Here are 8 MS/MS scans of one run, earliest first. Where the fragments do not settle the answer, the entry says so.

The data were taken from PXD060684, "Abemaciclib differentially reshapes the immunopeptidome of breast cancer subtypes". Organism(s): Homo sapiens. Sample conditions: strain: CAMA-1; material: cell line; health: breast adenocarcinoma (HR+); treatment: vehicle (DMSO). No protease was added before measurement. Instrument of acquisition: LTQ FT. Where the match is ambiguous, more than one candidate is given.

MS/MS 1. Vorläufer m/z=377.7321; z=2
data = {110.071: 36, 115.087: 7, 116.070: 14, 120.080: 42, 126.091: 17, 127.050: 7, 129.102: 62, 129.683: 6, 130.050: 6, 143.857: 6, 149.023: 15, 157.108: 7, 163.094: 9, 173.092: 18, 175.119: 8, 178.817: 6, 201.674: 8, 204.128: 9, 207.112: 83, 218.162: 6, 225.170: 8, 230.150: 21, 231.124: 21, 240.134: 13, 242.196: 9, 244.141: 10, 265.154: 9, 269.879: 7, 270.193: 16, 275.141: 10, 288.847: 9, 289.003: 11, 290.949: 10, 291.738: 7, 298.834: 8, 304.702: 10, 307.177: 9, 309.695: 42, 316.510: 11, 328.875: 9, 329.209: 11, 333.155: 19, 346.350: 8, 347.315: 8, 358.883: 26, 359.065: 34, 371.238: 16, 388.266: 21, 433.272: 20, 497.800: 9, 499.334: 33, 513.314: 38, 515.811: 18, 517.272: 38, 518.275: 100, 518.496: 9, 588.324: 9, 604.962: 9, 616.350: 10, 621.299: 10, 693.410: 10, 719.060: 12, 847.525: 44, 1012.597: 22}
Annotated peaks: none made
Peptide: unassigned

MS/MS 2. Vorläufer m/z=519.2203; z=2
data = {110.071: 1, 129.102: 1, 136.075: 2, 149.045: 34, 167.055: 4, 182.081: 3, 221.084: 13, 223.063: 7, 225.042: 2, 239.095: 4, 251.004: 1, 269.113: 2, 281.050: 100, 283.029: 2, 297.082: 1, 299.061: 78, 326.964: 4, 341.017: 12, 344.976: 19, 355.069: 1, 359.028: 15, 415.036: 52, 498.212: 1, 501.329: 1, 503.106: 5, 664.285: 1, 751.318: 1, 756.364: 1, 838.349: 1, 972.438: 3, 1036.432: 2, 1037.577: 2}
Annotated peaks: 182.081 is y1 +Y; 269.113 is y2 +S; 498.212 is b4; 664.285 is b6-H2O; 751.318 is b7-H2O; 838.349 is b8-H2O; 110.071 is immonium H; 136.075 is immonium Y
Peptide: HQMTPSSSY - 90%
Explained intensity: 3%

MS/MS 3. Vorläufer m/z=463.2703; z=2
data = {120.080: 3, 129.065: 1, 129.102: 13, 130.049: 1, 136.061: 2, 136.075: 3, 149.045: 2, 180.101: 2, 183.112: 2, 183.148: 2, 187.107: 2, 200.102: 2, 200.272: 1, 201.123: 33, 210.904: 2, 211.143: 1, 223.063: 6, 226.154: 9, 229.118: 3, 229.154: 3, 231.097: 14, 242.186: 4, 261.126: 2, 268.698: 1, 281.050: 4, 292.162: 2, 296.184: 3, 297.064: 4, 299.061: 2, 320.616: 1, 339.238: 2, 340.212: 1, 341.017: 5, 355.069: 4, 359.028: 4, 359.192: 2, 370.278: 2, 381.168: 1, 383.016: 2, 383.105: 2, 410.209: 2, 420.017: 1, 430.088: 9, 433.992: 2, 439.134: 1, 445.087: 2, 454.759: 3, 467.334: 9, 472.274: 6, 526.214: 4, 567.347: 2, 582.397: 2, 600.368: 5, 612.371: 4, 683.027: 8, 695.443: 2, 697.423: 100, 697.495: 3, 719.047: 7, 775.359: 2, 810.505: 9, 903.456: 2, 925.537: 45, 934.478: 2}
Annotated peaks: 231.097 is y2 +PD; 359.192 is y3 +K; 472.274 is y4 +L; 600.368 is y5 +K; 697.423 is y6 +P; 810.505 is y7 +L; 229.118 is b2 +DL; 567.347 is b5 +PKL; 695.443 is b6 +K; 340.212 is y6-H2O^2+; 201.123 is a2; 454.759 is parent-NH3^2+; 925.537 is parent; 183.148 is internal LP-CO; 211.143 is internal LP; 226.154 is internal PK; 242.186 is internal KL; 339.238 is internal LPK; 370.278 is internal KLK; 467.334 is internal PKLK
Peptide: DLPKLKPD - 95%
Explained intensity: 66%

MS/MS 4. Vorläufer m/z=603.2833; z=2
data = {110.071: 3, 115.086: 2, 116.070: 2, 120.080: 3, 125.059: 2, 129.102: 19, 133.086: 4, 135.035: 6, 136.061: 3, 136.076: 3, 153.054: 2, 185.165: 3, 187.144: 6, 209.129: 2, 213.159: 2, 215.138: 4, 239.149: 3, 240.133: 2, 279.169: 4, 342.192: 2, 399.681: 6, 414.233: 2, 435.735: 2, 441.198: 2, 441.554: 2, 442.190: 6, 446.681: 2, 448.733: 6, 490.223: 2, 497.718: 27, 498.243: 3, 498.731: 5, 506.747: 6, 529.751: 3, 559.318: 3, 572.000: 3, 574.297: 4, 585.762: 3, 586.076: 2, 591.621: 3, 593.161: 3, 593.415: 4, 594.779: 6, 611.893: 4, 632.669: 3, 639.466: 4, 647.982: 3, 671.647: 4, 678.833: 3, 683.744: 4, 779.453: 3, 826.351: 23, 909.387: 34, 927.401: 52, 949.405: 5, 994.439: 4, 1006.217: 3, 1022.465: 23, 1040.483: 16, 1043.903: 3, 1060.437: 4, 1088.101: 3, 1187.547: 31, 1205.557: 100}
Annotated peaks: 279.169 is y2 +LF; 574.297 is y5 +GHT; 949.405 is y8 +MED; 826.351 is b7; 927.401 is b8 +T; 1040.483 is b9 +L; 1060.437 is y9-NH3; 239.149 is b2-H2O; 240.133 is b2-NH3; 909.387 is b8-H2O; 1022.465 is b9-H2O; 1205.557 is parent; 110.071 is immonium H; 120.080 is immonium F
Peptide: KQMEDGHTLF - 99%
Explained intensity: 54%

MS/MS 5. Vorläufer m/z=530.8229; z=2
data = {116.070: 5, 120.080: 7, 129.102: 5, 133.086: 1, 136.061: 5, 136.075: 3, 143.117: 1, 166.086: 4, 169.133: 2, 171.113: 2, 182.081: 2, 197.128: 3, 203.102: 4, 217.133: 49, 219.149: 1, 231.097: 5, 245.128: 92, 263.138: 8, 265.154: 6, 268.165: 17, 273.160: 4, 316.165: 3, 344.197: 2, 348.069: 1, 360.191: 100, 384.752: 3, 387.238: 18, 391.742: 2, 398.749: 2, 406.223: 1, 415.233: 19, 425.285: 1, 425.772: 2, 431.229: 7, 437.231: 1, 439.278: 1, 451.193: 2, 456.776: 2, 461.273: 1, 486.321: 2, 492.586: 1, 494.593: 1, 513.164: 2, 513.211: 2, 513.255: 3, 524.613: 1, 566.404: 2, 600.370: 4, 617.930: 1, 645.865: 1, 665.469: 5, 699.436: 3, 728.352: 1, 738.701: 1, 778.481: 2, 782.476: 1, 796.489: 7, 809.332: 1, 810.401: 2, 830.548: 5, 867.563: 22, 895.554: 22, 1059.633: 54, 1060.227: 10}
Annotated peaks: 166.086 is y1 +F; 265.154 is y2 +V; 461.273 is y4 +PV; 830.548 is y7 +KKI; 231.097 is b2 +TE; 600.370 is b5 +KKI; 796.489 is b7 +PV; 398.749 is b7^2+; 895.554 is b8 +V; 778.481 is b7-H2O; 439.278 is b8-H2O^2+; 203.102 is a2; 867.563 is a8; 120.080 is immonium F
Peptide: TEKKIPVVF - 90%
Explained intensity: 17%

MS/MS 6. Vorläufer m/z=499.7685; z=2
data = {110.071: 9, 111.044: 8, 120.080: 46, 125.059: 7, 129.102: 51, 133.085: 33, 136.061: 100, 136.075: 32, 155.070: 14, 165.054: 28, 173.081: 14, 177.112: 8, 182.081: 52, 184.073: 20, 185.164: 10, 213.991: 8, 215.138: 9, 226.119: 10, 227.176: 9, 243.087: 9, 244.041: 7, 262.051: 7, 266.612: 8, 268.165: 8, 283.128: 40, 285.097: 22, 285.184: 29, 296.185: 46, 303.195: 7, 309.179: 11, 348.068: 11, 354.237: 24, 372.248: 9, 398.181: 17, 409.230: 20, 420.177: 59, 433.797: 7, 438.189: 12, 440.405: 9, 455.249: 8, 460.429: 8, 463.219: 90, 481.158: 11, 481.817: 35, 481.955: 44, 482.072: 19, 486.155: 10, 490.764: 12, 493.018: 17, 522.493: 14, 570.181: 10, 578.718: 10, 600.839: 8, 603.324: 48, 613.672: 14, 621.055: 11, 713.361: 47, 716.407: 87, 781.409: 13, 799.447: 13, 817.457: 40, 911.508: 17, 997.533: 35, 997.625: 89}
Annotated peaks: 182.081 is y1 +Y; 283.128 is y2 +T; 603.324 is b6; 716.407 is b7 +L; 817.457 is b8 +T; 409.230 is b8^2+; 799.447 is b8-H2O; 490.764 is parent-H2O^2+; 120.080 is immonium F; 136.075 is immonium Y
Peptide: KQAGAFLTY - 90%
Explained intensity: 25%

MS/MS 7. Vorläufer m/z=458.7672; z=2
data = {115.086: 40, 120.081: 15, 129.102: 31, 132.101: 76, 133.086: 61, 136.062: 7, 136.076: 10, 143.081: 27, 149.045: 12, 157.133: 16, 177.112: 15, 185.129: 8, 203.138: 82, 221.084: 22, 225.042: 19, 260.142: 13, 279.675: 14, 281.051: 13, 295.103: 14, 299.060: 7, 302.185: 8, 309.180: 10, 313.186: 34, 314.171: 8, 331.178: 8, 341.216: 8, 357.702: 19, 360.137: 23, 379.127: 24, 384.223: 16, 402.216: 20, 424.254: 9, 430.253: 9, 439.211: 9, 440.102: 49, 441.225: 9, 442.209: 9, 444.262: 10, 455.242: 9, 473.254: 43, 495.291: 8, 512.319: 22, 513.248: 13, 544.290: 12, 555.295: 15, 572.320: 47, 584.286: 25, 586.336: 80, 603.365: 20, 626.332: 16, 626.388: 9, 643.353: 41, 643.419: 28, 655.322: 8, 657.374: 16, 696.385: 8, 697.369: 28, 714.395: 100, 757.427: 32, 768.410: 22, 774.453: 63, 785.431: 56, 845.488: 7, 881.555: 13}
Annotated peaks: 132.101 is y1 +L; 203.138 is y2 +A; 774.453 is y7; 845.488 is y8 +A; 143.081 is b2 +AA; 402.216 is b4 +MK; 473.254 is b5 +A; 586.336 is b6 +L; 714.395 is b7 +Q; 357.702 is b7^2+; 785.431 is b8 +A; 185.129 is y2-H2O; 313.186 is y3-H2O; 314.171 is y3-NH3; 626.388 is y6-NH3; 757.427 is y7-NH3; 455.242 is b5-H2O; 696.385 is b7-H2O; 697.369 is b7-NH3; 768.410 is b8-NH3; 115.086 is a2; 260.142 is internal MK; 331.178 is internal AMK; 384.223 is internal ALQA; 444.262 is internal MKAL
Peptide: AAMKALQAL - 99%
Explained intensity: 54%

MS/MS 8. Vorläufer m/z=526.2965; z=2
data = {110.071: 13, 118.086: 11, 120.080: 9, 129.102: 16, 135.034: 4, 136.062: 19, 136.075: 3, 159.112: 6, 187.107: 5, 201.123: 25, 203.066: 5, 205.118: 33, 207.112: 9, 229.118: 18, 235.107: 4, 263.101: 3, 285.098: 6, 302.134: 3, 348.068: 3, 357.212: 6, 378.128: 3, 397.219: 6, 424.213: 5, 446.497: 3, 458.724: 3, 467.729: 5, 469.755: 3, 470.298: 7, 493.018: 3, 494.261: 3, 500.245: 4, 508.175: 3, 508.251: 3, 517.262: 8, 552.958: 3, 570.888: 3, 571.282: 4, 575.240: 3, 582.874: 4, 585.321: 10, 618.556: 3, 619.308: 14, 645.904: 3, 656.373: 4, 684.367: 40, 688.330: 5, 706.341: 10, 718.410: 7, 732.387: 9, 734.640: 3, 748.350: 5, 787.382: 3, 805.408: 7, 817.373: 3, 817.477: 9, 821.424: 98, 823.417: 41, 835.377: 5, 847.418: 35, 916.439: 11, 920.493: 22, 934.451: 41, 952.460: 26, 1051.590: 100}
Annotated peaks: 500.245 is b4; 571.282 is b5 +A; 684.367 is b6 +I; 821.424 is b7 +H; 920.493 is b8 +V; 656.373 is a6; 1051.590 is parent; 110.071 is immonium H
Peptide: RLDDAIHVL - 60%
Likely co-fragmented peptide: VEKIDFDSV, charge 2, m/z 526.27; its peaks: 118.086 is y1; 205.118 is y2; 229.118 is b2; 357.212 is b3; 470.298 is b4; 585.321 is b5; 732.387 is b6; 823.417 is y7; 847.418 is b7; 934.451 is b8; 952.460 is y8